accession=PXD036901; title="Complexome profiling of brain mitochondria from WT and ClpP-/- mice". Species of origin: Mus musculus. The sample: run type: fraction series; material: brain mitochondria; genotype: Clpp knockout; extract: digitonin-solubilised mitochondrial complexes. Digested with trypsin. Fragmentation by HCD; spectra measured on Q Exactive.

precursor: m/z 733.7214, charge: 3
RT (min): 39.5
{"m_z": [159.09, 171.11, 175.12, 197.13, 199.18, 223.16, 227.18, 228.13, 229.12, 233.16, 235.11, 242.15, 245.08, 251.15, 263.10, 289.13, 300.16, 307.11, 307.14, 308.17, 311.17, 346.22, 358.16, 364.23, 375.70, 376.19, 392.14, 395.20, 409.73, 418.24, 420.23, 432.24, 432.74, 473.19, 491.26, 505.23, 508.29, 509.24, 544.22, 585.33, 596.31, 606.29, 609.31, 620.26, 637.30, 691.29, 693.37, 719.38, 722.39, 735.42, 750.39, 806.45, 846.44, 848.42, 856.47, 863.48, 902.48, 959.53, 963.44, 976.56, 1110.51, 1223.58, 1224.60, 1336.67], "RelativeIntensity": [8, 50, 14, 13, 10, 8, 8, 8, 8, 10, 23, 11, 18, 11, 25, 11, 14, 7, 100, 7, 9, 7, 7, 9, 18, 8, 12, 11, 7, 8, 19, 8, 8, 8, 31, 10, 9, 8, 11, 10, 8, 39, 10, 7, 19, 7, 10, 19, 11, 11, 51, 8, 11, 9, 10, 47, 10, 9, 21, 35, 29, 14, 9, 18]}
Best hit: LGANSGLHIIIFDEIDAIC(cam)K
Confidence: fairly confident
Modifications: carbamidomethylation on C19
Calculated mass: 2198.1405 Da
Precursor error: +0.8 ppm
Bond coverage: 13 of 19
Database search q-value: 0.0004
Protein: Vesicle-fusing ATPase (Nsf, P46460)
Position in protein: 316-335
Neutral mass: 2198.142 Da
Peak labels: 171.11 b2, 199.18 internal II-28, 223.16 internal LH-28, 227.18 internal II, 229.12 internal ID, 235.11 internal FD-28, 242.15 b3, 245.08 internal DE, 251.15 internal LH, 263.10 internal FD, 289.13 y2-18, 300.16 internal IDA, 307.14 y2, 358.16 internal DEI, 364.23 internal LHI, 375.70 b8(2+), 376.19 internal IFD, 392.14 internal FDE, 395.20 internal SGLH, 420.23 y3, 432.24 b9(2+), 432.74 b9(2+) 13C, 473.19 internal DEID, 491.26 y4, 505.23 internal IFDE, 596.31 b7-17, 606.29 y5, 719.38 y6, 722.39 a8, 750.39 b8, 846.44 b9-17, 848.42 y7, 863.48 b9, 959.53 b10-17, 963.44 y8, 976.56 b10, 1110.51 y9, 1223.58 y10, 1336.67 y11